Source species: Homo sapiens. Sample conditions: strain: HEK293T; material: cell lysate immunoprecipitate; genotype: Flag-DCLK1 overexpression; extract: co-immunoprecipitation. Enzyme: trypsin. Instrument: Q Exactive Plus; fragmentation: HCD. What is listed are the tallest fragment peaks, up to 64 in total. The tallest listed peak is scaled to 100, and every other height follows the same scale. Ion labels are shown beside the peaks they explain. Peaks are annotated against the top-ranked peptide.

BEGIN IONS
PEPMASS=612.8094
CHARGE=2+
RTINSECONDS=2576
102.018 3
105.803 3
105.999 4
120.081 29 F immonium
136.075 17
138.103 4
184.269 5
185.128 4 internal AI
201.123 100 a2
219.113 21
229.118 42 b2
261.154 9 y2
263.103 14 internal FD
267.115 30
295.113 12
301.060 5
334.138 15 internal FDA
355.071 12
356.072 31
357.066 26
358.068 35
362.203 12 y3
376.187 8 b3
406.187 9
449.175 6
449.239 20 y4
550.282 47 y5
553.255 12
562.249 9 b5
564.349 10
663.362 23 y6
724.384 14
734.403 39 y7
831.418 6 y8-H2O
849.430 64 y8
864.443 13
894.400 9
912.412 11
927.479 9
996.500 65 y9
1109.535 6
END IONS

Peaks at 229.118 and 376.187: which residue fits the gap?
Gap 147.069: phenylalanine (F), residue mass 147.068.

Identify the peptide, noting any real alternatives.
DLFDAITSTNK
Reliability: high, 99%

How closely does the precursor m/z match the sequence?
Computed m/z 612.8090, giving +0.7 ppm error.

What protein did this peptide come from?
Serine/threonine-protein kinase DCLK1 (DCLK1, O15075), residues 472 to 482.

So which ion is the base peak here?
At m/z 201.123 the ion is a2, which denotes the first 2 residues (DL), charge 1+, minus CO.

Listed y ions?
y2, y3, y4, y5, y6, y7, y8 and y9.